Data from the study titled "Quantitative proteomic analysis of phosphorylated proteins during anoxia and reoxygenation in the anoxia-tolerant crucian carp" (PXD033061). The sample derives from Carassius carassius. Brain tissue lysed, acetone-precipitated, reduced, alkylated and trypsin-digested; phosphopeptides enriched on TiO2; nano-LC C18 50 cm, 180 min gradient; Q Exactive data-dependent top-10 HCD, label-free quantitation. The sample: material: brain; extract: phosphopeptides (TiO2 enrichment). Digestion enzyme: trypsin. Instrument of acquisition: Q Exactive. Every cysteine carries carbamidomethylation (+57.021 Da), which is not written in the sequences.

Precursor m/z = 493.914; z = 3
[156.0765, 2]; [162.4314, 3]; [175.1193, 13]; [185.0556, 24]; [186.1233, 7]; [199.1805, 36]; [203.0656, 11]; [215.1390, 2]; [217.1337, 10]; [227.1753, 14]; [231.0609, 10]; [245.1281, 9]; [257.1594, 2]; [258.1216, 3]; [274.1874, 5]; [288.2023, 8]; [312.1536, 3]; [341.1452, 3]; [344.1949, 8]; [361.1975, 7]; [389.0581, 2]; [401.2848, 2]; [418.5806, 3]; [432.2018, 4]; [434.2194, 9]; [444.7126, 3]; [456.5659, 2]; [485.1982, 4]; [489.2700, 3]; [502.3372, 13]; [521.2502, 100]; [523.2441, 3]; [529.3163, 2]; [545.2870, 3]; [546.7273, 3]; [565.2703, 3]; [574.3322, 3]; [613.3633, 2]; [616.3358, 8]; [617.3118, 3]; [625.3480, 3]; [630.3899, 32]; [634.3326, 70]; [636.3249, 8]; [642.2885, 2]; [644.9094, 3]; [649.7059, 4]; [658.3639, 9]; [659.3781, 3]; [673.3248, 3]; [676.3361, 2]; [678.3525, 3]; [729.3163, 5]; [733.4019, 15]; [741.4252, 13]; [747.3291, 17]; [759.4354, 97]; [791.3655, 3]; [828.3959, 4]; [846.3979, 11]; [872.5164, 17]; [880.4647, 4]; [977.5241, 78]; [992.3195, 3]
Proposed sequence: DDSGKPFVLSCVR
Chance of being right: 99%
PTMs: only the fixed ones
Formula: C63H102N18O21S
Monoisotopic mass: 1478.7188 Da
Bonds covered: 9 of 12
Residues the ladder does not order: S3-K5
Fragment ions: 175.1193 -> y(1), 274.1874 -> y(2), 434.2194 -> y(3), 521.2502 -> y(4), 634.3326 -> y(5), 733.4019 -> y(6), 880.4647 -> y(7), 977.5241 -> y(8), 489.2700 -> y(8)^2+, 625.3480 -> y(11)^2+, 231.0609 -> b(2), 747.3291 -> b(7), 846.3979 -> b(8), 257.1594 -> y(2)-NH3, 617.3118 -> y(5)-NH3, 485.1982 -> b(5)-H2O, 729.3163 -> b(7)-H2O, 828.3959 -> b(8)-H2O, 203.0656 -> a(2), 186.1233 -> internal GK, 217.1337 -> internal PF-CO, 245.1281 -> internal PF, 344.1949 -> internal PFV